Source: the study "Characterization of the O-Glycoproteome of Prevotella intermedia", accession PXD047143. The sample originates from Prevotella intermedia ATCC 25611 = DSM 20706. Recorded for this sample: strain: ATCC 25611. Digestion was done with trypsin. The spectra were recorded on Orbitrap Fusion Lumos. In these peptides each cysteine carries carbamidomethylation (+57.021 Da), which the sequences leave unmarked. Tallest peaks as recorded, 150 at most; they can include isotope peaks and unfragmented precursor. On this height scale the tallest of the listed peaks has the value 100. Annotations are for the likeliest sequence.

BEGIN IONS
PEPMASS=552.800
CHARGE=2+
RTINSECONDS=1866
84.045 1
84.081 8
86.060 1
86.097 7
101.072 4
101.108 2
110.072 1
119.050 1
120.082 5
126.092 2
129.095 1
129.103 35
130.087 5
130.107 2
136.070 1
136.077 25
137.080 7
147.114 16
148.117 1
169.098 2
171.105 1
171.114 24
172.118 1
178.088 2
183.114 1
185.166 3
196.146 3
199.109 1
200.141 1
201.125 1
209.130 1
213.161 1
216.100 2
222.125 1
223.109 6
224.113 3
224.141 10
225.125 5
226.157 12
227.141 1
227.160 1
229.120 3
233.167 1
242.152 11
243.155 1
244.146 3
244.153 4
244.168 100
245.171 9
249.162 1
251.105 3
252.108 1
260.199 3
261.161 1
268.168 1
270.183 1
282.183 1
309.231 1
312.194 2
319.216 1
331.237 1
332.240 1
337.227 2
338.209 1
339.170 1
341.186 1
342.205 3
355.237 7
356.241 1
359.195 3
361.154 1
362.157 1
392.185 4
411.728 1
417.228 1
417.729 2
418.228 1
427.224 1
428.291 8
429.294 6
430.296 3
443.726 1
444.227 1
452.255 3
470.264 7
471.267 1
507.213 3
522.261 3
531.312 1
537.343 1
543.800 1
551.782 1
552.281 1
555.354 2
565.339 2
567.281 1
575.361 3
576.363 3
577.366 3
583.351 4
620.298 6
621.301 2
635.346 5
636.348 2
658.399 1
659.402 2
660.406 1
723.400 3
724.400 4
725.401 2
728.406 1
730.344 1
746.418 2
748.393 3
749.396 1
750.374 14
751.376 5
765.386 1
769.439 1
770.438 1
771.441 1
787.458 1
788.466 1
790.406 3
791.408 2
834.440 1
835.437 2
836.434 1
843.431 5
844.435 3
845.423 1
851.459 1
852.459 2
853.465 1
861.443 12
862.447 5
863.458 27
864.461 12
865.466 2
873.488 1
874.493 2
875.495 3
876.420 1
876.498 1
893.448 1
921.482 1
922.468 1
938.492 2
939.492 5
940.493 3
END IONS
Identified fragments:
ion	m/z
y1 +K	147.11
y2 +P	244.17
y3 +D	359.20
y4 +Y	522.26
y5 +L	635.35
y6 +D	750.37
y7 +I	863.46
b2 +(ac)-AK	242.15
b3 +I	355.24
b4 +D	470.26
b5 +L	583.35
b6 +Y	746.42
b7 +D	861.44
y1-H2O	129.10
y1-NH3	130.09
y2-H2O	226.16
y2-NH3	227.14
y3-H2O	341.19
b2-H2O	224.14
b2-NH3	225.13
b3-H2O	337.23
b3-NH3	338.21
b4-H2O	452.26
b5-H2O	565.34
b6-H2O	728.41
b7-H2O	843.43
a1	86.06
a5	555.35
precursor-H2O++	543.80
int ID-CO	201.13
int ID	229.12
int IDL	342.21
int DLY	392.19
int DLYD	507.21
immonium K-NH3	84.08
immonium L/I	86.10
immonium K	101.11
immonium Y	136.08
y1-H2O M+1	130.11
immonium Y M+1	137.08
y1 M+1	148.12
y2-H2O M+1	227.16
b2 M+1	243.16
y2 M+1	245.17
b3 M+1	356.24
b4 M+1	471.27
y5 M+1	636.35
y6 M+1	751.38
b7-H2O M+1	844.44
b7 M+1	862.45
y7 M+1	864.46
y7 M+2	865.47
Ranking:
* (ac)-AKIDLYDPK: 99%
Modifications: acetylation on the N-terminus
Formula: C51H81N11O16
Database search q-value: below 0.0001
Precursor neutral mass: 1103.585 Da
Order taken from the database: A1-K2